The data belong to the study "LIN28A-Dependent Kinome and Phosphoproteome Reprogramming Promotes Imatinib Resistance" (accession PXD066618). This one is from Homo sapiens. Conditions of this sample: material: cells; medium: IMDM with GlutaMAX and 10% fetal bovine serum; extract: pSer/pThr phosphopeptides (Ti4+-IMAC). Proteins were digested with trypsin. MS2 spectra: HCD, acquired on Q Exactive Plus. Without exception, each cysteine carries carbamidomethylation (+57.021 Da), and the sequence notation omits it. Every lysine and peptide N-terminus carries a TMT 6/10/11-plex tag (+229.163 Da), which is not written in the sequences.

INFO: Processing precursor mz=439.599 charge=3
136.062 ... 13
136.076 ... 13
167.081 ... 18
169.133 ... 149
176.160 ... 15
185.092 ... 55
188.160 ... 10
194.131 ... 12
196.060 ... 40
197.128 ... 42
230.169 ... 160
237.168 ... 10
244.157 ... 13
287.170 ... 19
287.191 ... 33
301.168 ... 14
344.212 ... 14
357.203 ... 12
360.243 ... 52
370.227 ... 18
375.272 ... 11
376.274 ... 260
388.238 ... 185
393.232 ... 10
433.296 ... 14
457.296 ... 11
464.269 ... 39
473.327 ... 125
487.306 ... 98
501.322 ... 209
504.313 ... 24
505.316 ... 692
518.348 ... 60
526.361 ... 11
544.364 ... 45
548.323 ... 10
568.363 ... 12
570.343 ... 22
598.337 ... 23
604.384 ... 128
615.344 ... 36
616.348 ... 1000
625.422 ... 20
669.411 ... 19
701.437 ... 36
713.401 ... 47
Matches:
1. GTLDPVEK	very strong
Mods: only the fixed ones
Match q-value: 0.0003
Protein's organism: Homo sapiens
Order not fixed by the main ion series: none
Fragment matches: 169.133 = PV-CO internal, 197.128 = PV internal, 230.169 = intact tag, 244.157 = y2-H2O++, 287.191 = b1, 360.243 = a2, 370.227 = b2-H2O, 376.274 = y1, 388.238 = b2, 473.327 = a3, 487.306 = y2-H2O, 501.322 = b3, 505.316 = y2, 598.337 = b4-H2O, 604.384 = y3, 616.348 = b4, 701.437 = y4, 713.401 = b5